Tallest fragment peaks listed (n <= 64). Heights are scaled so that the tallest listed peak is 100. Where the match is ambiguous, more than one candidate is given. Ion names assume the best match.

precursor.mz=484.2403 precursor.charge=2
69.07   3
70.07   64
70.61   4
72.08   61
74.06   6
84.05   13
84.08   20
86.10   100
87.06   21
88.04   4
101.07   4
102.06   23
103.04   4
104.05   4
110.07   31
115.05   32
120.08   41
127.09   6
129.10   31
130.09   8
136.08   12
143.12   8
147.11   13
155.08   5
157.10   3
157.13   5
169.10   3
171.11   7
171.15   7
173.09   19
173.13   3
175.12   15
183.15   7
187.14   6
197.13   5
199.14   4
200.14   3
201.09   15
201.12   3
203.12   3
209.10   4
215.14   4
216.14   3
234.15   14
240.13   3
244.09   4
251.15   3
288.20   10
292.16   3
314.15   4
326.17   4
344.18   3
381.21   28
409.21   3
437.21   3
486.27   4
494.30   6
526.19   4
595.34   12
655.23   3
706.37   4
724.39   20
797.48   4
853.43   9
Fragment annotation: [(147.11, "y1 +K"), (234.15, "y2 +S"), (381.21, "y3 +F"), (494.30, "y4 +I"), (595.34, "y5 +T"), (724.39, "y6 +E"), (853.43, "y7 +E"), (115.05, "b1 +(carb)-A"), (244.09, "b2 +E"), (129.10, "y1-H2O"), (130.09, "y1-NH3"), (216.14, "y2-H2O"), (706.37, "y6-H2O"), (87.06, "a1"), (187.14, "internal TI-CO"), (197.13, "internal TI-H2O"), (215.14, "internal TI"), (326.17, "internal ETI-H2O"), (344.18, "internal ETI"), (74.06, "imm T"), (84.05, "imm E-H2O"), (84.08, "imm K-NH3"), (86.10, "imm L/I"), (102.06, "imm E"), (120.08, "imm F")]
Sequence: (carb)-AEETIFSK
Match probability: 90%
Mods: carbamylation on the N-terminus | Formula: C42H66N10O16 | Calculated monoisotopic mass: 966.4658 Da | Precursor error: +0.2 ppm | Bonds covered: 7 of 7 | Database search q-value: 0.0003 | Order not shown by the fragments: none

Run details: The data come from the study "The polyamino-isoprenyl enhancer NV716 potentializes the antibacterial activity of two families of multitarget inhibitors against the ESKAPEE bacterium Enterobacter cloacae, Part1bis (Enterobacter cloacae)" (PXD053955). Sample: Enterobacter cloacae. The sample: strain: ATCC 23355; material: cell lysate; extract: streptavidin enrichment of click-labelled proteins. Protease: trypsin. Instrument used: Q Exactive Plus. Multiply charged fragments may be listed at their singly charged m/z, since the data were charge-deconvoluted.